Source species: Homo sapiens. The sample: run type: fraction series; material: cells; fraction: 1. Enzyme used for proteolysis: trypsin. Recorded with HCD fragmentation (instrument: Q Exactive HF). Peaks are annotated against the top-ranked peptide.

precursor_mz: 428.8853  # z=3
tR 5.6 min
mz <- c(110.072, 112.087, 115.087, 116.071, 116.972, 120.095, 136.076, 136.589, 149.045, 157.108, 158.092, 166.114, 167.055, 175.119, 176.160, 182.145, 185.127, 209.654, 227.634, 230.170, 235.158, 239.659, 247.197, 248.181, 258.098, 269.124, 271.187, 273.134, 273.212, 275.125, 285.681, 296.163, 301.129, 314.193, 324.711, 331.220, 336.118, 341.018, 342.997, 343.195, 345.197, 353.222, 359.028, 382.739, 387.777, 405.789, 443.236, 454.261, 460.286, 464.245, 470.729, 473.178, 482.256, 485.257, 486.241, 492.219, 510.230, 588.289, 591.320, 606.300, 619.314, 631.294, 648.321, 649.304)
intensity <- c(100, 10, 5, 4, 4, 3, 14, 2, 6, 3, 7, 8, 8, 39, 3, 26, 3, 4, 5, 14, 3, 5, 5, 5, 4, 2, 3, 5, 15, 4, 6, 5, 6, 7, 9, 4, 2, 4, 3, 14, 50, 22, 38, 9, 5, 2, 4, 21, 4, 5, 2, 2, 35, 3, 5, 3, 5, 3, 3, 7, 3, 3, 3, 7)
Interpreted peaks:
  175.12 y1 +R
  331.22 y2 +R
  166.11 y2 2+
  470.73 y7 2+
  345.20 b1 +[TMT6plex]-D
  482.26 b2 +H
  619.31 b3 +H
  157.11 y1-H2O
  158.09 y1-NH3
  314.19 y2-NH3
  485.26 y4-H2O
  486.24 y4-NH3
  648.32 y5-H2O
  649.30 y5-NH3
  464.25 b2-H2O
  454.26 a2
  591.32 a3
  273.13 int HY-CO
  275.13 int HH
  301.13 int HY
  336.12 int YGD
  473.18 int HYGD
  492.22 int YGDR
  110.07 imm H
  112.09 imm R-NH3
  136.08 imm Y
  230.17 whole tag
Leading candidate: [TMT6plex]-DHHYGDRR
Chance of being right: 0.99
Mods: a TMT 6/10/11-plex tag on the N-terminus; Species: Homo sapiens; Measured neutral mass: 1283.634 Da; Order not fixed by the main ion series: Y4-D6